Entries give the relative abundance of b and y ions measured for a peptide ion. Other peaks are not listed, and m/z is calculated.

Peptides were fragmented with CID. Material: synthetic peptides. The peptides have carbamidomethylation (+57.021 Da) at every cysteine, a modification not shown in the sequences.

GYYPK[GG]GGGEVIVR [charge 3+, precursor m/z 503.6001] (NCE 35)
* m/z=221.092 RelativeIntensity=5 ann=b2
* m/z=243.674 RelativeIntensity=1 ann=y4++
* m/z=274.187 RelativeIntensity=2 ann=y2
* m/z=384.155 RelativeIntensity=14 ann=b3
* m/z=387.271 RelativeIntensity=7 ann=y3
* m/z=393.727 RelativeIntensity=1 ann=y8++
* m/z=486.340 RelativeIntensity=6 ann=y4
* m/z=514.796 RelativeIntensity=1 ann=y9++
* m/z=561.764 RelativeIntensity=5 ann=b10++
* m/z=563.322 RelativeIntensity=100 ann=y10++
* m/z=644.854 RelativeIntensity=36 ann=y11++
* m/z=723.346 RelativeIntensity=1 ann=b5

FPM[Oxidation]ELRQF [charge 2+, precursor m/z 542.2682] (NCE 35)
* m/z=245.128 RelativeIntensity=6 ann=b2
* m/z=294.145 RelativeIntensity=2 ann=y2
* m/z=392.164 RelativeIntensity=1 ann=b3
* m/z=395.699 RelativeIntensity=2 ann=b6++
* m/z=420.208 RelativeIntensity=12 ann=y6++
* m/z=450.246 RelativeIntensity=10 ann=y3
* m/z=459.729 RelativeIntensity=12 ann=b7++
* m/z=468.734 RelativeIntensity=100 ann=y7++
* m/z=521.206 RelativeIntensity=4 ann=b4
* m/z=563.330 RelativeIntensity=10 ann=y4
* m/z=634.291 RelativeIntensity=2 ann=b5
* m/z=692.373 RelativeIntensity=11 ann=y5
* m/z=790.392 RelativeIntensity=4 ann=b6
* m/z=839.408 RelativeIntensity=17 ann=y6
* m/z=918.450 RelativeIntensity=1 ann=b7
* m/z=936.461 RelativeIntensity=3 ann=y7

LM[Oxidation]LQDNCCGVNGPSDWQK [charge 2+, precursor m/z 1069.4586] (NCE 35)
* m/z=374.211 RelativeIntensity=5 ann=b3
* m/z=461.251 RelativeIntensity=16 ann=y3
* m/z=502.269 RelativeIntensity=4 ann=b4
* m/z=544.262 RelativeIntensity=1 ann=y10++
* m/z=576.278 RelativeIntensity=8 ann=y4
* m/z=617.296 RelativeIntensity=11 ann=b5
* m/z=624.277 RelativeIntensity=2 ann=y11++
* m/z=663.310 RelativeIntensity=4 ann=y5
* m/z=704.293 RelativeIntensity=1 ann=y12++
* m/z=731.339 RelativeIntensity=7 ann=b6
* m/z=760.362 RelativeIntensity=28 ann=y6
* m/z=761.314 RelativeIntensity=21 ann=y13++
* m/z=817.384 RelativeIntensity=69 ann=y7
* m/z=818.828 RelativeIntensity=60 ann=y14++
* m/z=882.857 RelativeIntensity=3 ann=y15++
* m/z=891.370 RelativeIntensity=8 ann=b7
* m/z=931.427 RelativeIntensity=100 ann=y8
* m/z=1012.917 RelativeIntensity=5 ann=y17++
* m/z=1030.495 RelativeIntensity=27 ann=y9
* m/z=1051.401 RelativeIntensity=17 ann=b8
* m/z=1087.517 RelativeIntensity=18 ann=y10
* m/z=1108.422 RelativeIntensity=3 ann=b9
* m/z=1207.490 RelativeIntensity=21 ann=b10
* m/z=1247.547 RelativeIntensity=15 ann=y11
* m/z=1321.533 RelativeIntensity=16 ann=b11
* m/z=1378.555 RelativeIntensity=6 ann=b12
* m/z=1407.578 RelativeIntensity=8 ann=y12
* m/z=1521.621 RelativeIntensity=11 ann=y13
* m/z=1562.640 RelativeIntensity=1 ann=b14
* m/z=1636.648 RelativeIntensity=10 ann=y14
* m/z=1677.667 RelativeIntensity=2 ann=b15
* m/z=1764.706 RelativeIntensity=2 ann=y15
* m/z=1863.746 RelativeIntensity=2 ann=b16

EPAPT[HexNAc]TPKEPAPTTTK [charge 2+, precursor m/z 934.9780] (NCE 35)
* m/z=298.140 RelativeIntensity=1 ann=b3
* m/z=349.208 RelativeIntensity=5 ann=y3
* m/z=450.256 RelativeIntensity=3 ann=y4
* m/z=535.298 RelativeIntensity=4 ann=y10++
* m/z=547.309 RelativeIntensity=30 ann=y5
* m/z=618.346 RelativeIntensity=3 ann=y6
* m/z=661.827 RelativeIntensity=1 ann=b11++
* m/z=710.354 RelativeIntensity=2 ann=b12++
* m/z=715.398 RelativeIntensity=69 ann=y7
* m/z=737.885 RelativeIntensity=2 ann=y12++
* m/z=760.878 RelativeIntensity=6 ann=b13++
* m/z=786.412 RelativeIntensity=93 ann=y13++
* m/z=800.367 RelativeIntensity=4 ann=b6
* m/z=811.401 RelativeIntensity=1 ann=b14++
* m/z=821.930 RelativeIntensity=22 ann=y14++
* m/z=844.441 RelativeIntensity=14 ann=y8
* m/z=870.457 RelativeIntensity=100 ann=y15++
* m/z=897.420 RelativeIntensity=3 ann=b7
* m/z=1025.515 RelativeIntensity=3 ann=b8
* m/z=1069.589 RelativeIntensity=43 ann=y10
* m/z=1154.558 RelativeIntensity=12 ann=b9
* m/z=1170.636 RelativeIntensity=12 ann=y11
* m/z=1322.647 RelativeIntensity=6 ann=b11
* m/z=1419.700 RelativeIntensity=2 ann=b12
* m/z=1474.764 RelativeIntensity=1 ann=y12
* m/z=1520.748 RelativeIntensity=5 ann=b13
* m/z=1571.816 RelativeIntensity=8 ann=y13
* m/z=1621.796 RelativeIntensity=1 ann=b14
* m/z=1642.853 RelativeIntensity=3 ann=y14
* m/z=1722.843 RelativeIntensity=2 ann=b15

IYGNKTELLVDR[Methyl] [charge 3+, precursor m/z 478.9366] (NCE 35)
* m/z=189.135 RelativeIntensity=2 ann=y1
* m/z=258.661 RelativeIntensity=3 ann=y4++
* m/z=277.155 RelativeIntensity=12 ann=b2
* m/z=304.162 RelativeIntensity=6 ann=y2
* m/z=315.203 RelativeIntensity=8 ann=y5++
* m/z=379.724 RelativeIntensity=100 ann=y6++
* m/z=403.230 RelativeIntensity=21 ann=y3
* m/z=403.706 RelativeIntensity=5 ann=b7++
* m/z=430.248 RelativeIntensity=2 ann=y7++
* m/z=448.219 RelativeIntensity=2 ann=b4
* m/z=460.248 RelativeIntensity=11 ann=b8++
* m/z=494.295 RelativeIntensity=2 ann=y8++
* m/z=516.314 RelativeIntensity=16 ann=y4
* m/z=516.790 RelativeIntensity=10 ann=b9++
* m/z=551.317 RelativeIntensity=2 ann=y9++
* m/z=566.324 RelativeIntensity=3 ann=b10++
* m/z=579.828 RelativeIntensity=62 ann=y10++
* m/z=623.838 RelativeIntensity=1 ann=b11++
* m/z=629.398 RelativeIntensity=3 ann=y5
* m/z=661.359 RelativeIntensity=31 ann=y11++
* m/z=806.404 RelativeIntensity=3 ann=b7
* m/z=919.488 RelativeIntensity=4 ann=b8

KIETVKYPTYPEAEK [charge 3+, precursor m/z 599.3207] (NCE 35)
* m/z=242.186 RelativeIntensity=2 ann=b2
* m/z=276.155 RelativeIntensity=2 ann=y2
* m/z=287.148 RelativeIntensity=1 ann=y5++
* m/z=347.193 RelativeIntensity=6 ann=y3
* m/z=371.229 RelativeIntensity=2 ann=b3
* m/z=431.755 RelativeIntensity=8 ann=b7++
* m/z=467.729 RelativeIntensity=72 ann=y8++
* m/z=472.277 RelativeIntensity=3 ann=b4
* m/z=476.235 RelativeIntensity=1 ann=y4
* m/z=480.282 RelativeIntensity=2 ann=b8++
* m/z=530.805 RelativeIntensity=2 ann=b9++
* m/z=549.261 RelativeIntensity=18 ann=y9++
* m/z=571.345 RelativeIntensity=13 ann=b5
* m/z=573.288 RelativeIntensity=25 ann=y5
* m/z=612.337 RelativeIntensity=3 ann=b10++
* m/z=613.309 RelativeIntensity=7 ann=y10++
* m/z=662.843 RelativeIntensity=3 ann=y11++
* m/z=699.440 RelativeIntensity=16 ann=b6
* m/z=713.367 RelativeIntensity=14 ann=y12++
* m/z=725.385 RelativeIntensity=8 ann=b12++
* m/z=736.351 RelativeIntensity=17 ann=y6
* m/z=760.903 RelativeIntensity=4 ann=b13++
* m/z=777.888 RelativeIntensity=79 ann=y13++
* m/z=825.425 RelativeIntensity=24 ann=b14++
* m/z=834.430 RelativeIntensity=100 ann=y14++
* m/z=837.399 RelativeIntensity=14 ann=y7
* m/z=862.503 RelativeIntensity=17 ann=b7
* m/z=934.452 RelativeIntensity=41 ann=y8
* m/z=1097.515 RelativeIntensity=10 ann=y9
* m/z=1225.610 RelativeIntensity=2 ann=y10

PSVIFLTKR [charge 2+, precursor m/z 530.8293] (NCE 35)
* m/z=175.119 RelativeIntensity=9 ann=y1
* m/z=185.092 RelativeIntensity=9 ann=b2
* m/z=284.160 RelativeIntensity=26 ann=b3
* m/z=303.214 RelativeIntensity=5 ann=y2
* m/z=332.711 RelativeIntensity=5 ann=y5++
* m/z=389.253 RelativeIntensity=6 ann=y6++
* m/z=397.245 RelativeIntensity=13 ann=b4
* m/z=404.262 RelativeIntensity=19 ann=y3
* m/z=438.787 RelativeIntensity=32 ann=y7++
* m/z=443.773 RelativeIntensity=2 ann=b8++
* m/z=482.303 RelativeIntensity=24 ann=y8++
* m/z=517.346 RelativeIntensity=37 ann=y4
* m/z=544.313 RelativeIntensity=6 ann=b5
* m/z=657.397 RelativeIntensity=7 ann=b6
* m/z=664.414 RelativeIntensity=100 ann=y5
* m/z=758.445 RelativeIntensity=3 ann=b7
* m/z=777.498 RelativeIntensity=67 ann=y6
* m/z=876.567 RelativeIntensity=23 ann=y7
* m/z=886.540 RelativeIntensity=7 ann=b8
* m/z=963.599 RelativeIntensity=14 ann=y8